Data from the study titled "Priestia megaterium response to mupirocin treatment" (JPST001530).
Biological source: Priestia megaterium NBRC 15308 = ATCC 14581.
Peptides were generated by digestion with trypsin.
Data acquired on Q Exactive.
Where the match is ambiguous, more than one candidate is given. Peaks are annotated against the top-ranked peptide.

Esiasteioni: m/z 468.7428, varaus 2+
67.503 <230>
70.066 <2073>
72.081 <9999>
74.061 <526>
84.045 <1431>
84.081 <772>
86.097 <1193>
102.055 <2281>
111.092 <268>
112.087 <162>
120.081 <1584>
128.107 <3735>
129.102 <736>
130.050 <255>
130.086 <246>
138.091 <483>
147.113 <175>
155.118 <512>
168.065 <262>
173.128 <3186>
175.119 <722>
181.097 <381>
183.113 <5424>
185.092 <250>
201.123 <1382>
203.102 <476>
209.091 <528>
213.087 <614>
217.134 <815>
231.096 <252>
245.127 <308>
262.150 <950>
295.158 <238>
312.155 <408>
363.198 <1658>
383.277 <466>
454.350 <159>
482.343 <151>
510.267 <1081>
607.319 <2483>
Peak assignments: 175.119 y1 +R; 262.150 y2 +S; 363.198 y3 +T; 510.267 y4 +F; 607.319 y5 +P; 201.123 b2 +VT; 245.127 y2-NH3; 295.158 y5-H2O^2; 183.113 b2-H2O; 312.155 b3-H2O; 173.128 a2; 203.102 internal-TE-CO; 213.087 internal-TE-H2O; 231.096 internal-TE; 70.066 immonium P; 72.081 immonium V; 74.061 immonium T; 84.045 immonium E-H2O; 102.055 immonium E; 112.087 immonium R-NH3; 120.081 immonium F
Plausible peptides:
1. VTEPFTSR	firm
Modifications: none
Precursor mass error: -0.2 ppm
Cleavages seen: 6 of 7
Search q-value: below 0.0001
Precursor neutral mass: 935.471 Da